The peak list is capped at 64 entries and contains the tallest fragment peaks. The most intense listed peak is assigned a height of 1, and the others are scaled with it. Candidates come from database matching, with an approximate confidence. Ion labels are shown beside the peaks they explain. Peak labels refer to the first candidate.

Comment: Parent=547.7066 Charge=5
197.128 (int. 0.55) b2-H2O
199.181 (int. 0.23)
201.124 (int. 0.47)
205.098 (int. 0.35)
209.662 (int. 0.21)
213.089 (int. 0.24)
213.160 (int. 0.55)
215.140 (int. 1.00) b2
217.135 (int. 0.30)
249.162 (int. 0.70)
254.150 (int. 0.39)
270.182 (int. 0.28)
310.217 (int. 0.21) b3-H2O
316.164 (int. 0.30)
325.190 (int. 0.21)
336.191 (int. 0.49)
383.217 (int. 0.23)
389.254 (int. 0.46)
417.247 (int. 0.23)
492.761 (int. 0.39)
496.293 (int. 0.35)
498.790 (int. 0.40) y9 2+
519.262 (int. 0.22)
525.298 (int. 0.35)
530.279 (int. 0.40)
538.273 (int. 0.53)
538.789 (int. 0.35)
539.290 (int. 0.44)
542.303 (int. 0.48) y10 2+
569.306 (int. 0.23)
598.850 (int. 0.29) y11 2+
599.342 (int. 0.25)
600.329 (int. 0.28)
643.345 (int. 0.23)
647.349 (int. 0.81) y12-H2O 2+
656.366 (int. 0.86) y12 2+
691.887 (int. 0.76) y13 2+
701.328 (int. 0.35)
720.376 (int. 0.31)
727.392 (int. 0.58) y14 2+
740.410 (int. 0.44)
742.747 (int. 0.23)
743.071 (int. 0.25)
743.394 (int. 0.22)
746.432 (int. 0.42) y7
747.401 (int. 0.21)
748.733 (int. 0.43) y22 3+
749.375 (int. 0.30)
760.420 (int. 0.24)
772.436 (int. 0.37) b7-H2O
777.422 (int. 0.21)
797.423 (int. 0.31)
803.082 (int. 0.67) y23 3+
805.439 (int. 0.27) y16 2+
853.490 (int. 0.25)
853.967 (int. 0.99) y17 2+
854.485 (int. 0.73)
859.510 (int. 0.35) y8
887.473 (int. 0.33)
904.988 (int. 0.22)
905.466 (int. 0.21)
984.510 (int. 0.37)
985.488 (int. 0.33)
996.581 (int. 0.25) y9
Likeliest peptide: LTLYDIAHTPGVAADLSHIETKAAVK [99%]
Modified residues: none
Molecular formula: C123H200N32O38
Mass error: +9.7 ppm
Matched intensity: 39%
Bond coverage: 13 of 25
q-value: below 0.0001
From protein: Malate dehydrogenase, mitochondrial (MDH2, P40926)
Position in protein: 53-78
Protein's organism: Homo sapiens
Measured neutral mass: 2733.497 Da

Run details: Taxon: Homo sapiens. Protein digestion was performed with trypsin. Fragmentation: HCD; instrument: Q Exactive HF.